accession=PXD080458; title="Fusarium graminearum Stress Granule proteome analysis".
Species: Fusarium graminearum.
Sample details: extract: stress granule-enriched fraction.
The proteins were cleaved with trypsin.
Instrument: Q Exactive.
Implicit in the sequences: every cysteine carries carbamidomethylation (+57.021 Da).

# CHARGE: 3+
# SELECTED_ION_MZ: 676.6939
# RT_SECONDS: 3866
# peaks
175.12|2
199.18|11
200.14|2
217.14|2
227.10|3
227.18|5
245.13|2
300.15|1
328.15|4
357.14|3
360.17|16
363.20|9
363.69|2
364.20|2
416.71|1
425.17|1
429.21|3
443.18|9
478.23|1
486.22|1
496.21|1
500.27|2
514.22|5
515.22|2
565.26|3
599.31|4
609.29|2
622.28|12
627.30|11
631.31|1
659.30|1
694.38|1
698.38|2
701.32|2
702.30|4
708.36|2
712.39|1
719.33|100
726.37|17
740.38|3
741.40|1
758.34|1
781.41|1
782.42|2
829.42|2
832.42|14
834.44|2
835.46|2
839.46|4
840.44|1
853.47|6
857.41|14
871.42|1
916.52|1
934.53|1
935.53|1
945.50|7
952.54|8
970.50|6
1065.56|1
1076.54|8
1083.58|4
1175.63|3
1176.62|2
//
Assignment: LLPETDALVMILPGSDSTR
Confidence in the match: near certain, 99%
Modifications: none
Molecular formula: C88H150N22O30S
Theoretical neutral mass: 2027.0609 Da
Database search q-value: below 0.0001
Species: Gibberella zeae
Neutral mass: 2027.060 Da
Ion assignments:
| m/z | ion |
|---|---|
| 719.33 | y7 |
| 360.17 | y7^2+ |
| 832.42 | y8 |
| 622.28 | y6 |
| 199.18 | a2 |
| 627.30 | internal PETDAL |
| 443.18 | internal PETD |
| 363.20 | y3 |
| 952.54 | b9 |
| 1076.54 | y10 |
| 945.50 | y9 |
| 853.47 | b8 |
| 514.22 | internal PETDA |
| 227.18 | b2 |
| 702.30 | y7-17 |
| 1083.58 | b10 |
| 328.15 | internal PET |
| 740.38 | b7 |
| 565.26 | y5 |
| 227.10 | internal PE |
| 357.14 | internal PGSD |
| 701.32 | y7-18 |
| 245.13 | internal MI |
| 217.14 | internal MI-28 |
| 175.12 | y1 |
| 835.46 | b8-18 |
| 300.15 | internal DAL |
| 712.39 | a7 |
| 935.53 | b9-18 iso1 |
| 416.71 | y8^2+ |
| 478.23 | y4 |
| 1065.56 | b10-18 |
| 934.53 | b9-18 |